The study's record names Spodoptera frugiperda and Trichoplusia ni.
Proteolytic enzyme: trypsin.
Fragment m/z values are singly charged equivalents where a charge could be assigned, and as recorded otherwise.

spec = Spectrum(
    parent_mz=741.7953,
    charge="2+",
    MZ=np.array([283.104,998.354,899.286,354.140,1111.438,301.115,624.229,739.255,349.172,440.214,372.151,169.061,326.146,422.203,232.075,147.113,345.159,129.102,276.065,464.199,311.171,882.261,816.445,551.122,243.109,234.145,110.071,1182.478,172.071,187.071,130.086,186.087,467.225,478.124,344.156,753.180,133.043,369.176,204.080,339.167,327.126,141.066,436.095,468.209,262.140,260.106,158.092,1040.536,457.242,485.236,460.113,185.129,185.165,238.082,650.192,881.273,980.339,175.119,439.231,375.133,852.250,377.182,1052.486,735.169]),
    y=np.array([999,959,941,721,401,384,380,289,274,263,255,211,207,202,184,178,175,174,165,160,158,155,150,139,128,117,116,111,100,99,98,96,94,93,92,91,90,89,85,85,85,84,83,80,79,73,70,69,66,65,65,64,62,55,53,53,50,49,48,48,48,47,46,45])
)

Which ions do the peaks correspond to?
y1 = 147.113, y2 = 262.140, y3 = 349.172, y4 = 464.199, y5 = 624.229, y6 = 739.255, y7 = 899.286, y8 = 998.354, y9 = 1111.438, y10 = 1182.478, b2 = 187.071, b3 = 301.115, b4 = 372.151, b5 = 485.236, y1-H2O = 129.102, y1-NH3 = 130.086, y7-H2O = 881.273, y7-NH3 = 882.261, y8-H2O = 980.339, b2-H2O = 169.061, b3-H2O = 283.104, b4-H2O = 354.140, b5-H2O = 467.225, b5-NH3 = 468.209, a4 = 344.156, a5 = 457.242, int. NA-CO = 158.092, int. GN = 172.071, int. AL = 185.129, int. NA = 186.087, int. GNA = 243.109, int. VC[Carbamidomethyl] = 260.106, int. C[Carbamidomethyl]D = 276.065, int. VC[Carbamidomethyl]D = 375.133, int. C[Carbamidomethyl]DC[Carbamidomethyl] = 436.095, int. DC[Carbamidomethyl]DS = 478.124, int. C[Carbamidomethyl]DC[Carbamidomethyl]D = 551.122, imm C(cam) = 133.043

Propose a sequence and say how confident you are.
EGNALVC[Carbamidomethyl]DC[Carbamidomethyl]DSDK, probability 99%

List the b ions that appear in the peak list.
b2, b3, b4 and b5.

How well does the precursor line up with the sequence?
The deviation from the calculated m/z of 741.7954 is -0.1 ppm.

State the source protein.
Nucleoporin NUP188 (LOC118272324, A0A9R0EM54, Spodoptera frugiperda), residues 1703 to 1715; it is shared, with other genes numbering 1.